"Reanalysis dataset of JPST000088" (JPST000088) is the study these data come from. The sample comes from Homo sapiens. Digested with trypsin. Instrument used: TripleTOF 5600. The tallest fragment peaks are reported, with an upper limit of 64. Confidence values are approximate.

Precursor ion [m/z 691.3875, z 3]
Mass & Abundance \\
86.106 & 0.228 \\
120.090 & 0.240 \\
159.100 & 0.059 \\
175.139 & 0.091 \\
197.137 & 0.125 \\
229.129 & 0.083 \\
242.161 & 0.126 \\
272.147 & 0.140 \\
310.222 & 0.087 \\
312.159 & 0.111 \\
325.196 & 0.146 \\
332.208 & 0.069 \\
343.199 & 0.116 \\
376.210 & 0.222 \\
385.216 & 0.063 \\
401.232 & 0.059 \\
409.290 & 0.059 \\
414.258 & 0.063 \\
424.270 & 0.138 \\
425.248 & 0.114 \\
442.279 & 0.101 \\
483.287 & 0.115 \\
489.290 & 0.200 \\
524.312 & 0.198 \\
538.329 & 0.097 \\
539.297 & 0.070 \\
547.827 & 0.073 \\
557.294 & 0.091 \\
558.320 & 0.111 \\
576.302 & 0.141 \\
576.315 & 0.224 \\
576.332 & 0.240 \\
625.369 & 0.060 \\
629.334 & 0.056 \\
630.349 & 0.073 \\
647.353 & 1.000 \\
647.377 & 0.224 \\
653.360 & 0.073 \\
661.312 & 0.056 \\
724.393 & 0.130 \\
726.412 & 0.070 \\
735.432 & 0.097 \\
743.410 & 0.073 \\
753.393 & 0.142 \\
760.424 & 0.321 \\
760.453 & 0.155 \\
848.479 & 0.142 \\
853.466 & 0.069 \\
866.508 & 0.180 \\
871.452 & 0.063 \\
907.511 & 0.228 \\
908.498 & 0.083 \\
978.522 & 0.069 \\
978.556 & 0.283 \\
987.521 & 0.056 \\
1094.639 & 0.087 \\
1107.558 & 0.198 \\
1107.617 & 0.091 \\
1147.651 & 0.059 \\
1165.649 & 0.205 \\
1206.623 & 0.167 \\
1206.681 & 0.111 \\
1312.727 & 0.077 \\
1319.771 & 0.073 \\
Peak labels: 489.290 y4, 576.315 y5 +S, 647.353 y6 +A, 760.424 y7 +L, 907.511 y8 +F, 978.522 y9 +A, 1107.558 y10 +E, 343.199 b4, 557.294 b6 +VD, 866.508 b9 +PVI, 1165.649 b12 +VEA, 1312.727 b13 +F, 629.334 y6-H2O, 743.410 y7-NH3, 848.479 b9-H2O, 1147.651 b12-H2O, 312.159 internal VDP, 538.329 internal PVIVE
Potential peptides:
* AGLTVDPVIVEAFLASLSNR, 0.90
Modifications: none; Elemental formula: C93H154N24O29; Precursor mass error: +4.5 ppm; Bonds covered: 10 of 19; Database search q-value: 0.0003; Source protein: Phosphatidylinositol 4-kinase alpha (PI4KA, P42356); Precursor neutral mass: 2071.141 Da